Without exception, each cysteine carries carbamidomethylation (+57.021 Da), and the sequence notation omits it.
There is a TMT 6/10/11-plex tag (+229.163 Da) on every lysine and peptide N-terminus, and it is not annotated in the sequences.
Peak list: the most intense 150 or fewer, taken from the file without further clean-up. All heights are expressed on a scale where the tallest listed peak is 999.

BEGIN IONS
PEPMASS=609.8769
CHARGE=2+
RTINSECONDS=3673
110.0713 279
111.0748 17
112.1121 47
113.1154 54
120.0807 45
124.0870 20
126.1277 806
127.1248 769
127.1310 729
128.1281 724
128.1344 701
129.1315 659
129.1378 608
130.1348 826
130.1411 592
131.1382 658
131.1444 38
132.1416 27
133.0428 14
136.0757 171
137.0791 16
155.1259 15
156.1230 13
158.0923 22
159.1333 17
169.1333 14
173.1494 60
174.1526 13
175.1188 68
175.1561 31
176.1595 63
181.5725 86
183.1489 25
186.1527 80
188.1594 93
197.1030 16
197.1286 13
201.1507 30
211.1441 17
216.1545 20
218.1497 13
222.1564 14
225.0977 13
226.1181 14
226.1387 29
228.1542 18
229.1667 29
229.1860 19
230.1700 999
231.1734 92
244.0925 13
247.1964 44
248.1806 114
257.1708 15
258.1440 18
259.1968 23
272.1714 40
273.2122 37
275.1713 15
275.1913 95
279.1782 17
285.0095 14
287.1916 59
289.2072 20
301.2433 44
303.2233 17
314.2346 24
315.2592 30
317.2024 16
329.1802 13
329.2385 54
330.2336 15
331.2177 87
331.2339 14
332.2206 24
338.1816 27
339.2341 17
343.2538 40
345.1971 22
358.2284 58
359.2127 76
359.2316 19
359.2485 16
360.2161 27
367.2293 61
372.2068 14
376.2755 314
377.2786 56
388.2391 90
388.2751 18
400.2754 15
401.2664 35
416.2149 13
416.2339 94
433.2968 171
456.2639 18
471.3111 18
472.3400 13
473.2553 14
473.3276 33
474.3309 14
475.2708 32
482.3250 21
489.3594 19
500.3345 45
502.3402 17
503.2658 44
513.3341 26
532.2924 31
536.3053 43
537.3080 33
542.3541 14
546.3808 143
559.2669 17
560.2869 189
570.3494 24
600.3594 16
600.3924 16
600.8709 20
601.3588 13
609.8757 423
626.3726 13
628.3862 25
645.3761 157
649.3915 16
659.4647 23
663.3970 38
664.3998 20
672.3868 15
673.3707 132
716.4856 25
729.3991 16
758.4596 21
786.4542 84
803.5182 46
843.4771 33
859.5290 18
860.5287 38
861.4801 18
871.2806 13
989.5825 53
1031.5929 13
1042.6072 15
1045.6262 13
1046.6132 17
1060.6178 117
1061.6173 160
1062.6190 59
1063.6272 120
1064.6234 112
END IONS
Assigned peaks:
y1 +K: 376.2755
y2 +G: 433.2968
y3 +L: 546.3808
y4 +I: 659.4647
y4(2+): 330.2336
y5 +G: 716.4856
y6 +S: 803.5182
b1 +G: 287.1916
b2 +E: 416.2339
b3 +S: 503.2658
b4 +G: 560.2869
b5 +I: 673.3707
b6 +L: 786.4542
b7 +G: 843.4771
y1-NH3: 359.2485
a1: 259.1968
a2: 388.2391
a3: 475.2708
a4: 532.2924
a5: 645.3761
a6: 758.4596
parent-H2O(2+): 600.8709
parent(2+): 609.8757
int SGI: 258.1440
intact tag: 230.1700
reporter ion: 126.1277
reporter ion: 127.1248
reporter ion: 127.1310
reporter ion: 128.1281
reporter ion: 128.1344
reporter ion: 129.1315
reporter ion: 129.1378
reporter ion: 130.1348
reporter ion: 130.1411
reporter ion: 131.1382
reporter ion: 131.1444
reporter ion M+1: 132.1416
intact tag M+1: 231.1734
y1 M+1: 377.2786
Best candidate: GESGILGK
Match probability: 99%
Molecular formula: C48[13C]8H97N11[15N]2O16 | Backbone bonds with an ion: 7 of 7 | Protein match: U4/U6 small nuclear ribonucleoprotein Prp4 (Prpf4, Q9DAW6) | Measured neutral mass: 1217.739 Da

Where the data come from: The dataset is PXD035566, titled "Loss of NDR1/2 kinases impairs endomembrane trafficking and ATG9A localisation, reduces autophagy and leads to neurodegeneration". Sample organism: Mus musculus. Proteolytic enzyme: trypsin. Fragmentation: HCD; instrument: Orbitrap Eclipse.